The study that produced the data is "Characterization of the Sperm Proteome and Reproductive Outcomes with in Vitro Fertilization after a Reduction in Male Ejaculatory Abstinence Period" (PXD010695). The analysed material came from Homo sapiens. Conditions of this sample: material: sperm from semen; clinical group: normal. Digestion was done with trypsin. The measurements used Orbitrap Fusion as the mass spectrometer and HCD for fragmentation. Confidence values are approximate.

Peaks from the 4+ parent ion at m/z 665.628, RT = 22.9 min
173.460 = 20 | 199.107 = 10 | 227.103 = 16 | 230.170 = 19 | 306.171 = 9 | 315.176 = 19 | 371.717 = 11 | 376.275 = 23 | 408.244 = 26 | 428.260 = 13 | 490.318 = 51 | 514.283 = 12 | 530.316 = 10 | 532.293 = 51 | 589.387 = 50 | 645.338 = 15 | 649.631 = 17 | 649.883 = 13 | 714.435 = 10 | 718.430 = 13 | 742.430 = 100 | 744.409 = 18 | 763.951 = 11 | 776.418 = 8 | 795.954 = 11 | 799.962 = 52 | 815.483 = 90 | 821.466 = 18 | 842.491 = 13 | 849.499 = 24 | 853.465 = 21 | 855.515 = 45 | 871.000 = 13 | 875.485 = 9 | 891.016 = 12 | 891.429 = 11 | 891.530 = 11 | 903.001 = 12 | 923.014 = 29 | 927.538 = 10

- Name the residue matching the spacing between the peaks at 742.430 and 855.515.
  A gap of 113.085 fits leucine or isoleucine (L/I), residue mass 113.084.

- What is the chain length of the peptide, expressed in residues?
  It contains 18 residues.

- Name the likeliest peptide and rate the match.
  [+229.1629]-SNTPILVDGK[+229.1629]DVM[+15.9949]PEVNK[+229.1629] (prob. 99%)

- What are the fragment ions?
  199.107,int TP
227.103,int PE
230.170,cleaved tag
376.275,y1
408.244,y5++
490.318,y2
514.283,b3-H2O
530.316,int DGK[+229.1629]
532.293,b3
589.387,y3
645.338,int DGK[+229.1629]D
649.631,parent-CH4SO++++
649.883,parent-CH4SO++++ iso1
714.435,a5
718.430,y4
742.430,b5
763.951,y10-CH4SO++
795.954,y10++
799.962,b11++
815.483,y5
821.466,y11-CH4SO++
849.499,b12++
853.465,y11++
855.515,b6
871.000,y12-CH4SO++
903.001,y12++
923.014,b13++